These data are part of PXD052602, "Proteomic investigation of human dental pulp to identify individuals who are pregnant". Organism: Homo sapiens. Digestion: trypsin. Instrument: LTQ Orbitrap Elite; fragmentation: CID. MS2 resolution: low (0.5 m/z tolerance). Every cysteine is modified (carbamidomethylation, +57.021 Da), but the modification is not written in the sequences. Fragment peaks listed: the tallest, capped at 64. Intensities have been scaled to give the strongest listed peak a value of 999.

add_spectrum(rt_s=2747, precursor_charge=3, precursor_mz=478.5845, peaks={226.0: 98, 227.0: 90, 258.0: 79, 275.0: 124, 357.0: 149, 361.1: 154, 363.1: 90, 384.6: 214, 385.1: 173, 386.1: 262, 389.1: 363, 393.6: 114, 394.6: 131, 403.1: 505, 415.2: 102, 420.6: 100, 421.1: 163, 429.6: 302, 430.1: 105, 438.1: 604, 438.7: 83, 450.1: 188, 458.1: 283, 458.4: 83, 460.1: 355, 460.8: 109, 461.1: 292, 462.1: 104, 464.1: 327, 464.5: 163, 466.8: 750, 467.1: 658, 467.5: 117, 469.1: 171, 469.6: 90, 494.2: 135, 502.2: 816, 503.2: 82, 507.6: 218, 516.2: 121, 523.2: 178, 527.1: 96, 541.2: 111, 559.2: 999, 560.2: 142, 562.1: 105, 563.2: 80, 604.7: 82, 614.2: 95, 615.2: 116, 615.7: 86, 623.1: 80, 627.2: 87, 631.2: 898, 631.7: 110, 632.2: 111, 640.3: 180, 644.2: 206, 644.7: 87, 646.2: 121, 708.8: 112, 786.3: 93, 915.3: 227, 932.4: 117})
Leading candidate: GPAYGLSR[Deamidated]EVQQK
Match probability: 0.90
Also possible: none found
Chemical formula: C62H100N18O21
Calculated monoisotopic mass: 1432.7310 Da
Source protein: Transgelin-2 (TAGLN2, P37802)
Residues: 5-17
Taxon: Homo sapiens
Neutral mass: 1432.732 Da
Fragment annotation: 275.0 [y2] | 403.1 [y3] | 502.2 [y4] | 631.2 [y5] | 394.6 [y6(2+)] | 438.1 [y7(2+)] | 523.2 [y9(2+)] | 604.7 [y10(2+)] | 640.3 [y11(2+)] | 226.0 [b3] | 389.1 [b4] | 559.2 [b6] | 646.2 [b7] | 932.4 [b9] | 466.8 [b9(2+)] | 516.2 [b10(2+)] | 644.2 [b12(2+)] | 258.0 [y2-17] | 385.1 [y3-18] | 614.2 [y5-17] | 541.2 [b6-18] | 361.1 [a4] | 503.2 [y4+i] | 560.2 [b6+i]